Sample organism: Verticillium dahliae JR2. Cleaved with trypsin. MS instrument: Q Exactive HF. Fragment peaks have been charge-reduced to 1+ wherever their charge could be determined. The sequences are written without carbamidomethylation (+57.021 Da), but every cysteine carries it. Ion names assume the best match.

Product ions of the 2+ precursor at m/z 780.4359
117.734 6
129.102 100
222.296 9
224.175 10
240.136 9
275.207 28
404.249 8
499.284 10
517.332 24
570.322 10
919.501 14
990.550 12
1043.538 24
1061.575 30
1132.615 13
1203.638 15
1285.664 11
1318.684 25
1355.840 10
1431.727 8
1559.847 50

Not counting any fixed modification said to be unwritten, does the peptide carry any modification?
None.

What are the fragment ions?
129.102 (y1-H2O); 224.175 (b2-H2O); 275.207 (y2); 404.249 (y3); 499.284 (b5); 517.332 (y4); 570.322 (b6); 919.501 (y8); 990.550 (y9); 1043.538 (b11); 1061.575 (y10); 1132.615 (y11); 1203.638 (y12); 1285.664 (b13); 1318.684 (y13); 1559.847 (prec)

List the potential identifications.
KLDAAAASSLDLEKK (near certain)

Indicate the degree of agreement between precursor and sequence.
Theoretical m/z = 780.4356, thus error = +0.4 ppm.

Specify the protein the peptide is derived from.
Transaldolase (BJF96_g5255, A0A444RSW9), residues 263 to 277.

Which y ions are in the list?
y2, y3, y4, y8, y9, y10, y11, y12 and y13.

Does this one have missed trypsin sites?
2, after K1 and K14.